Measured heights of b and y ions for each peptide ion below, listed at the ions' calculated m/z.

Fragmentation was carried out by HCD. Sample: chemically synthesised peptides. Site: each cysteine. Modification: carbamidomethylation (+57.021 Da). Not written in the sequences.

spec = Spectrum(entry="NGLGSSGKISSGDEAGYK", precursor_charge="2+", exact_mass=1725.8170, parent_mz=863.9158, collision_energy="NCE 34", m_z=np.array([147.113, 172.072, 285.156, 310.176, 367.198, 438.235, 567.277, 721.842, 739.326, 826.358, 913.390, 1026.474, 1211.590, 1442.676]), ab=np.array([34, 79, 56, 31, 22, 30, 32, 29, 48, 54, 100, 55, 26, 54]), ann=["y1", "b2", "b3", "y2", "y3", "y4", "y5", "y15 2+", "y7", "y8", "y9", "y10", "y12", "y15"])

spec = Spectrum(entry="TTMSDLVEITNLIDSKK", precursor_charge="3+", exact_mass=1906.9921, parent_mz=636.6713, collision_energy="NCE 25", m_z=np.array([147.113, 203.103, 362.240, 477.267, 580.830, 686.906, 744.419, 787.935, 817.478, 853.456, 903.979, 918.525, 1160.652]), ab=np.array([8, 31, 5, 5, 4, 4, 10, 49, 6, 100, 12, 5, 8]), ann=["y1", "b2", "y3", "y4", "y10 2+", "y12 2+", "y13 2+", "y14 2+", "y7", "y15 2+", "y16 2+", "y8", "y10"])

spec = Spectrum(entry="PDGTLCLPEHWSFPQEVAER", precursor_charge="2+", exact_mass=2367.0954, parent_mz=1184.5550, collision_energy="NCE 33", m_z=np.array([175.119, 270.108, 371.156, 375.199, 474.267, 484.240, 644.271, 806.381, 828.421, 942.939, 975.489, 1062.521, 1078.515, 1120.509, 1248.601, 1306.589, 1385.660, 1611.755]), ab=np.array([38, 11, 39, 13, 36, 16, 37, 16, 100, 18, 36, 97, 52, 64, 78, 17, 36, 95]), ann=["y1", "b3", "b4", "y3", "y4", "b5", "b6", "y13 2+", "y7", "y15 2+", "y8", "y9", "y18 2+", "b10", "y10", "b11", "y11", "y13"])

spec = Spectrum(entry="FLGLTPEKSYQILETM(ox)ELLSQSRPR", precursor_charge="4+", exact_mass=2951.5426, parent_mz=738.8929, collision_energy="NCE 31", m_z=np.array([175.119, 244.137, 261.160, 318.181, 365.701, 422.243, 431.265, 445.235, 478.785, 515.305, 525.943, 532.313, 543.307, 616.824, 632.832, 667.348, 689.374, 730.395, 731.870, 732.388, 758.408, 775.402, 788.412, 807.753, 841.435, 844.954, 879.130, 898.137, 908.983, 935.832, 973.535, 990.515, 1034.031, 1098.078, 1136.599, 1162.599, 1211.126, 1264.657, 1377.741]), ab=np.array([3, 1, 60, 53, 2, 2, 6, 2, 3, 2, 2, 7, 6, 4, 4, 18, 2, 4, 26, 28, 1, 4, 37, 84, 52, 21, 3, 100, 11, 6, 3, 8, 19, 6, 3, 6, 18, 4, 2]), ann=["y1", "y6 3+", "b2", "b3", "y6 2+", "y7 2+", "b4", "y11 3+", "y8 2+", "y4", "y13 3+", "b5", "y9 2+", "y10 2+", "b11 2+", "y11 2+", "b12 2+", "y6", "y12 2+", "y18 3+", "b7", "y19 3+", "y13 2+", "y20 3+", "y21 3+", "y14 2+", "y22 3+", "y23 3+", "y15 2+", "y24 3+", "b9", "y16 2+", "y17 2+", "y18 2+", "b10", "y19 2+", "y20 2+", "b11", "b12"])

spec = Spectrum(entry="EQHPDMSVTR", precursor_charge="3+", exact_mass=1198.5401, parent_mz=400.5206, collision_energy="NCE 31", m_z=np.array([175.119, 188.121, 231.637, 276.167, 304.127, 375.235, 395.167, 403.197, 462.267, 471.727, 593.308, 607.247, 708.334, 738.288, 805.387, 825.320]), ab=np.array([27, 1, 1, 73, 1, 59, 10, 10, 100, 1, 16, 8, 12, 3, 11, 1]), ann=["y1", "y3 2+", "y4 2+", "y2", "b5 2+", "y3", "b3", "y7 2+", "y4", "y8 2+", "y5", "b5", "y6", "b6", "y7", "b7"])

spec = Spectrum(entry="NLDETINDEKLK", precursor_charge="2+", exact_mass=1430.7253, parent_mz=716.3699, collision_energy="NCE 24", m_z=np.array([147.113, 228.134, 260.197, 343.161, 388.292, 472.204, 480.772, 517.334, 545.293, 573.251, 602.806, 632.361, 643.317, 659.348, 686.336, 746.404, 800.378, 859.488, 915.405, 960.536, 1044.448, 1089.579, 1172.543, 1204.606, 1285.627, 1317.690]), ab=np.array([15, 79, 14, 22, 11, 20, 2, 17, 10, 14, 58, 8, 1, 27, 7, 43, 2, 33, 6, 46, 3, 36, 4, 100, 13, 1]), ann=["y1", "b2", "y2", "b3", "y3", "b4", "y8 2+", "y4", "y9 2+", "b5", "y10 2+", "y5", "b11 2+", "y11 2+", "b6", "y6", "b7", "y7", "b8", "y8", "b9", "y9", "b10", "y10", "b11", "y11"])

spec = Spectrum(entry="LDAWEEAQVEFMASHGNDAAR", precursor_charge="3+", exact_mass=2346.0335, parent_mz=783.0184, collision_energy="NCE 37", m_z=np.array([175.119, 229.118, 300.155, 317.193, 414.191, 546.263, 588.764, 603.284, 702.820, 740.343, 827.375, 898.413, 1029.453, 1176.521, 1305.564, 1404.632]), ab=np.array([66, 100, 47, 59, 11, 10, 12, 51, 10, 50, 59, 79, 61, 58, 70, 17]), ann=["y1", "b2", "b3", "y3", "y8 2+", "y5", "y11 2+", "y6", "y13 2+", "y7", "y8", "y9", "y10", "y11", "y12", "y13"])

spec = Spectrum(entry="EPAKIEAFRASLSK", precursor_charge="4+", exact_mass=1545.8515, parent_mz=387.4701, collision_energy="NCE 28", m_z=np.array([147.113, 217.634, 234.145, 293.840, 331.203, 347.229, 374.549, 404.737, 417.247, 434.261, 440.256, 440.926, 443.737, 473.277, 504.777, 561.319, 625.367, 660.885, 661.399, 808.468, 879.505, 1008.547, 1121.631]), ab=np.array([21, 1, 24, 1, 5, 4, 2, 27, 18, 3, 100, 23, 1, 7, 53, 30, 3, 1, 2, 1, 2, 1, 1]), ann=["y1", "y4 2+", "y2", "y8 3+", "y6 2+", "y3", "y10 3+", "y7 2+", "y11 3+", "y4", "y8 2+", "y12 3+", "b8 2+", "y13 3+", "y9 2+", "y10 2+", "y11 2+", "y12 2+", "y6", "y7", "y8", "y9", "y10"])

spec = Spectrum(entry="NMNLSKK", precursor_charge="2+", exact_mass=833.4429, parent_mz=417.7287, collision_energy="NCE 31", m_z=np.array([147.113, 246.091, 275.208, 295.187, 360.134, 360.707, 362.240, 475.324, 589.367, 720.407]), ab=np.array([34, 28, 21, 6, 12, 13, 29, 27, 100, 33]), ann=["y1", "b2", "y2", "y5 2+", "b3", "y6 2+", "y3", "y4", "y5", "y6"])

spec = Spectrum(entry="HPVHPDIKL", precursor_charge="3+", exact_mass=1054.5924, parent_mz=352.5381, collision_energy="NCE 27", m_z=np.array([132.102, 235.119, 236.127, 260.197, 293.184, 334.187, 342.167, 361.713, 373.281, 459.774, 471.246, 488.308, 585.361, 683.326, 722.420, 796.410]), ab=np.array([77, 59, 38, 77, 87, 100, 72, 21, 26, 18, 55, 22, 45, 15, 11, 10]), ann=["y1", "b2", "b4 2+", "y2", "y5 2+", "b3", "b6 2+", "y6 2+", "y3", "y8 2+", "b4", "y4", "y5", "b6", "y6", "b7"])

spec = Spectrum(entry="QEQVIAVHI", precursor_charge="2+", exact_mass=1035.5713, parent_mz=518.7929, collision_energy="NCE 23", m_z=np.array([132.102, 258.108, 269.161, 368.229, 386.167, 390.242, 439.266, 453.246, 485.235, 552.350, 651.419, 768.425, 779.477, 908.520]), ab=np.array([8, 25, 38, 16, 9, 9, 100, 19, 7, 85, 39, 3, 28, 5]), ann=["y1", "b2", "y2", "y3", "b3", "y7 2+", "y4", "b8 2+", "b4", "y5", "y6", "b7", "y7", "y8"])

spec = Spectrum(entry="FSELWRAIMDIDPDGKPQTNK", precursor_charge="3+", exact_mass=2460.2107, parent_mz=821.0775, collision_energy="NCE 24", m_z=np.array([147.113, 386.719, 492.759, 502.272, 550.273, 587.315, 606.815, 625.305, 664.328, 729.848, 739.361, 772.431, 819.415, 887.458, 890.452, 937.959, 984.511, 1003.536, 1099.538, 1114.062, 1134.576, 1158.060, 1249.603, 1477.714]), ab=np.array([12, 10, 100, 6, 10, 20, 21, 9, 7, 7, 14, 8, 7, 12, 8, 6, 46, 13, 13, 6, 7, 11, 19, 41]), ann=["y1", "y7 2+", "y9 2+", "b8 2+", "y10 2+", "y5", "y11 2+", "b10 2+", "y12 2+", "y13 2+", "b12 2+", "y7", "b6", "y8", "b7", "b16 2+", "y9", "b8", "y10", "y19 2+", "b9", "b20 2+", "b10", "b12"])